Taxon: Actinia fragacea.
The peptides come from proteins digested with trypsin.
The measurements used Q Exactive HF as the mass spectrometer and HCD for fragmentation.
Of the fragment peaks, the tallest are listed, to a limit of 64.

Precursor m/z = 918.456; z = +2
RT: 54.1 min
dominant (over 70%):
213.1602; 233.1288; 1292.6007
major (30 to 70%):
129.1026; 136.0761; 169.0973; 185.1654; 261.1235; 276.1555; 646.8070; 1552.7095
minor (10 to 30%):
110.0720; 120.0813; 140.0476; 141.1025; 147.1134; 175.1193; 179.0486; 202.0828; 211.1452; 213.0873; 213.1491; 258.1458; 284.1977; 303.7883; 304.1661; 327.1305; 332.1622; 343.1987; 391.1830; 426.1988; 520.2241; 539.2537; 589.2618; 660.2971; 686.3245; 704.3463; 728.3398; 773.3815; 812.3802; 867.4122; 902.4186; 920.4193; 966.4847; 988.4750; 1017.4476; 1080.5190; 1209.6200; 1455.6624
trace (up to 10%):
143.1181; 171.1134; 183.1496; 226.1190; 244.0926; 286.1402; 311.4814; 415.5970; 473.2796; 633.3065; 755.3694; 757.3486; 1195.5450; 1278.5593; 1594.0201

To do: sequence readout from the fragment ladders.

The neutral mass calculated from the precursor m/z 918.456 and charge 2+ is 1834.897 Da.

Reading the y ions from the C-terminus, with water plus a proton (19.018) as the start:
y1 147.1134: +128.0956 = K
y2 276.1555: +129.0421 = E
y3 391.1830: +115.0275 = D
y4 520.2241: +129.0411 = E
y5 633.3065: +113.0824 = L/I
y6 704.3463: +71.0398 = A
y7 867.4122: +163.0659 = Y
y8 966.4847: +99.0725 = V
y9 1080.5190: +114.0343 = N
y10 1195.5450: +115.0260 = D
y11 1292.6007: +97.0557 = P
y12 1455.6624: +163.0617 = Y
y13 1552.7095: +97.0471 = P
Gap between the last y ion and the whole peptide (MH+): 283.20 = residues left unassigned

With a proton (1.007) as the starting point, the b ladder from the N-terminus reads:
b2 213.1602: +212.1529 = a gap that may be L/I + V (this step gives no order)
b3 284.1977: +71.0375 = A

These singly charged ions give only part of the sequence: <212.1529>APYPDNVYALEDEK. L = Leu or Ile.

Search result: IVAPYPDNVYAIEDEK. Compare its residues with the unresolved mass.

IV weighs 212.152, for the gap of 212.1529.
The whole peptide comes to 1834.899 Da, against 1834.897 measured.

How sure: firm, 99%
Fragment ions: {"y1-H2O": 129.1026, "Y immonium": 136.0761, "internal AP-CO": 141.1025, "internal VA-CO": 143.1181, "y1": 147.1134, "internal AP": 169.0973, "internal VA": 171.1134, "a2": 185.1654, "internal PD": 213.0873, "b2": 213.1602, "internal PY-CO": 233.1288, "y2-H2O": 258.1458, "internal PY": 261.1235, "y2": 276.1555, "b3": 284.1977, "internal PDN": 327.1305, "internal APY": 332.1622, "y3": 391.1830, "internal PDNV": 426.1988, "y4": 520.2241, "internal PDNVY": 589.2618, "y5": 633.3065, "y11 2+": 646.8070, "internal PDNVYA": 660.2971, "y6": 704.3463, "y12 2+": 728.3398, "y14 2+": 812.3802, "y7": 867.4122, "y8": 966.4847, "y9": 1080.5190, "y10": 1195.5450, "y11": 1292.6007, "y12": 1455.6624, "y13": 1552.7095}